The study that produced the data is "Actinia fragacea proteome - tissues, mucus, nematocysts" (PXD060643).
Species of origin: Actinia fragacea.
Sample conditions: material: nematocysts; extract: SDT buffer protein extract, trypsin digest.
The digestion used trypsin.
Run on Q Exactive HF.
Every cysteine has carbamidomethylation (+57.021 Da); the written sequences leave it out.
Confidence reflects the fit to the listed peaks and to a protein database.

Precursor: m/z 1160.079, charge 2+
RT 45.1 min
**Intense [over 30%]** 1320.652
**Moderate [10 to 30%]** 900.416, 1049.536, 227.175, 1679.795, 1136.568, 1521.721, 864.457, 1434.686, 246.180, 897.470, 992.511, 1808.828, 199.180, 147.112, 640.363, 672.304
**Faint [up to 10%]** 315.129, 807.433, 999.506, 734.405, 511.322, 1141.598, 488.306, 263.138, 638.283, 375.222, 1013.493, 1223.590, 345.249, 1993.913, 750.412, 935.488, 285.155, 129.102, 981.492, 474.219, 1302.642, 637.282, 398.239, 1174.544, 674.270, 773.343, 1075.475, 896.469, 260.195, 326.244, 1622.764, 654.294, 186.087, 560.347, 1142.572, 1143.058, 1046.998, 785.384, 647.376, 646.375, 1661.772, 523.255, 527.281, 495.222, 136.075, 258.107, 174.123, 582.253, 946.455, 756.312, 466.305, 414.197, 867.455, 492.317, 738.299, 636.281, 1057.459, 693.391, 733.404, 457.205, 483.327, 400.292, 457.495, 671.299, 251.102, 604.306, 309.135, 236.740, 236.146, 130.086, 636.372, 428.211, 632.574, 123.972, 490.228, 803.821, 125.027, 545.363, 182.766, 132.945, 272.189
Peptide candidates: {"ILVGQEGSSNPTSGGAGGGGGSFVVK": 0.99}
Modifications: none | Elemental formula: C98H159N29O36 | Calculated monoisotopic mass: 2318.1503 Da | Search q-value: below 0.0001 | Protein match: Uncharacterized protein LOC116295397 (LOC116295397, A0A6P8HUT3)
Matched peaks: y1-H2O 129.10, y1-NH3 130.09, y1 147.11, internal GGA 186.09, a2 199.18, b2 227.18, y2 246.18, internal VGQ 285.16, internal GQE 315.13, b3 326.24, y3 345.25, internal LVGQ 398.24, internal VGQE 414.20, a5 483.33, y4 492.32, b5 511.32, y6 636.37, b6 640.36, y7 693.39, y8 750.41, y9 807.43, y10 864.46, y11 935.49, y12 992.51, y24²⁺ 1047.00, y13 1049.54, y14 1136.57, y19 1622.76, y20-H2O 1661.77, y20 1679.80, y21 1808.83, y23 1993.91